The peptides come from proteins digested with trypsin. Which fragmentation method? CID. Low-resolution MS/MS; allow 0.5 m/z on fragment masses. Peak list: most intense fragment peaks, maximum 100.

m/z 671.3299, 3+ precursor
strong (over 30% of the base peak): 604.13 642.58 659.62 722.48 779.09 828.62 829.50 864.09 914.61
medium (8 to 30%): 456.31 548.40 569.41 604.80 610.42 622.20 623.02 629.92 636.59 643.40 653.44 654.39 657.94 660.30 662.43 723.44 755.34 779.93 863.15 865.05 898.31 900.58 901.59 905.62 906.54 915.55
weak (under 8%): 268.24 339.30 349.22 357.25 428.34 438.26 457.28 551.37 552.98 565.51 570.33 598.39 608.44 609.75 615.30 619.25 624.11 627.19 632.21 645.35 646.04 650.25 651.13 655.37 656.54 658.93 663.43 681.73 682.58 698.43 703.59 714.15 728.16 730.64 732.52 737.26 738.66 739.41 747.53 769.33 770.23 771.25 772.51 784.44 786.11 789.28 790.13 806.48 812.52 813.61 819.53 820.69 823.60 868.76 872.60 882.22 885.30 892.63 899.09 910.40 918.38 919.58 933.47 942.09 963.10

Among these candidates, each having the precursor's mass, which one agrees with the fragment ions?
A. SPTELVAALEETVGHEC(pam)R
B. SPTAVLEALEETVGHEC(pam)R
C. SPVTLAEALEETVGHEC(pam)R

The peptide is SPTAVLEALEETVGHEC(pam)R (B).

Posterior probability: 0.85
Peak assignments: {"y2+": 349.22, "b4+": 357.25, "b5+": 456.31, "b5+ iso1": 457.28, "b6+": 569.41, "b6+ iso1": 570.33, "y4+": 615.30, "y10++": 622.20, "y17+++": 642.58, "y11++": 657.94, "b7+": 698.43, "y12++": 722.48, "b8+": 769.33, "y13++": 779.09, "y14++": 828.62, "y15++": 864.09, "y16-H2O++": 905.62, "y16++": 914.61}